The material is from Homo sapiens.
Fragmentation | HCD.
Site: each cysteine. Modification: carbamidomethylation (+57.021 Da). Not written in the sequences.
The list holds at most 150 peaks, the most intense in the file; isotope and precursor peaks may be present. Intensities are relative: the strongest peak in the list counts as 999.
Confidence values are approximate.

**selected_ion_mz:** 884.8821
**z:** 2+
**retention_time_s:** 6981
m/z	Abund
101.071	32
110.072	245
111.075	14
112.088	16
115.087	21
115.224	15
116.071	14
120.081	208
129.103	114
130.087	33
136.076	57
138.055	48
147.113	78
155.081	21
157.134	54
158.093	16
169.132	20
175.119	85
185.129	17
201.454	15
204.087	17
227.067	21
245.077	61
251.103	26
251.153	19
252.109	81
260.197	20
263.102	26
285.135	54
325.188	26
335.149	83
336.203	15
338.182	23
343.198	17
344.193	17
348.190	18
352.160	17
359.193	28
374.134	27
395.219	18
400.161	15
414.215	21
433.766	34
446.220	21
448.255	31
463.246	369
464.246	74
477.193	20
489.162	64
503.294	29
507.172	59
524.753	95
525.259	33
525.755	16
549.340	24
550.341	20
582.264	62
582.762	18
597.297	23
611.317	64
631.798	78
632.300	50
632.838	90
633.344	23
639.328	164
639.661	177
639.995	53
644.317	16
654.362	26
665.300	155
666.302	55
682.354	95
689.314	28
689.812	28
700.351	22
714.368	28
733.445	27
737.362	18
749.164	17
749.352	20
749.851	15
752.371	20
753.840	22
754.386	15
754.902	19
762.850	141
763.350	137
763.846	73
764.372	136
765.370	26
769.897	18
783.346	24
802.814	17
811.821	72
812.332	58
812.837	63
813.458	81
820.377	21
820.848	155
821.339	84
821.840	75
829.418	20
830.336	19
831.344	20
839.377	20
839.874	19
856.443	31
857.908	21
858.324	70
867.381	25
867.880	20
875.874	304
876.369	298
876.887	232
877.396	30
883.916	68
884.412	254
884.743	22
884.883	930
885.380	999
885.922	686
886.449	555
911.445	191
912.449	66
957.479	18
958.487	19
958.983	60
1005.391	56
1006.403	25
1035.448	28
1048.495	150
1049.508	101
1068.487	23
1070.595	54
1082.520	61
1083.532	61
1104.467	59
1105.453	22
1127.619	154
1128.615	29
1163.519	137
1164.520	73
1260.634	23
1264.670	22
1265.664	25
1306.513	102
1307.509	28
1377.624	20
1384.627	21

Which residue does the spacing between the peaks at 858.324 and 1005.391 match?
The difference is 147.067, which corresponds to phenylalanine (F), residue mass 147.068.

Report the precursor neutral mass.
Using (m/z − 1.00728) × 2, the mass is 1767.750 Da.

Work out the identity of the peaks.
147.113 -> y1 +K | 463.246 -> y3 +CR | 665.300 -> y5 +SD | 764.372 -> y6 +V | 911.445 -> y7 +F | 1048.495 -> y8 +H | 524.753 -> y8++ | 1163.519 -> y9 +D | 582.264 -> y9++ | 631.798 -> y10++ +V | 1377.624 -> y11 +D | 689.314 -> y11++ | 762.850 -> y12++ +F | 820.377 -> y13++ +D | 245.077 -> b2 +ED | 507.172 -> b4 +FD | 858.324 -> b7 +VDH | 1005.391 -> b8 +F | 1104.467 -> b9 +V | 1306.513 -> b11 +SD | 811.821 -> b13++ +CR | 129.103 -> y1-H2O | 130.087 -> y1-NH3 | 446.220 -> y3-NH3 | 753.840 -> y12-H2O++ | 227.067 -> b2-H2O | 374.134 -> b3-H2O | 489.162 -> b4-H2O | 802.814 -> b13-H2O++ | 830.336 -> a7 | 875.874 -> prec-H2O++ | 884.883 -> prec++ | 263.102 -> int DF | 285.135 -> int HF | 352.160 -> int VDH | 400.161 -> int DHF | 110.072 -> Imm-H | 112.088 -> Imm-R-NH3 | 120.081 -> Imm-F | 111.075 -> Imm-H iso1 | 464.246 -> y3 iso1 | 525.259 -> y8++ iso1 | 582.762 -> y9++ iso1 | 632.300 -> y10++ iso1 | 666.302 -> y5 iso1 | 689.812 -> y11++ iso1 | 763.350 -> y12++ iso1 | 763.846 -> y12++ iso2 | 765.370 -> y6 iso1 | 831.344 -> a7 iso1 | 876.369 -> prec-H2O++ iso1 | 885.380 -> prec++ iso1 | 912.449 -> y7 iso1 | 1006.403 -> b8 iso1 | 1164.520 -> y9 iso1 | 1307.509 -> b11 iso1

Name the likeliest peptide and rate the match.
#1 EDFDVDHFVSDCRK (prob. 99%)

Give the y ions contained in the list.
y1, y3, y5, y6, y7, y8, y9, y10, y11, y12 and y13.

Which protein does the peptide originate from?
Conserved oligomeric Golgi complex subunit 2 (COG2, Q14746), residues 25 to 38.

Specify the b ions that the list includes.
b2, b4, b7, b8, b9, b11 and b13.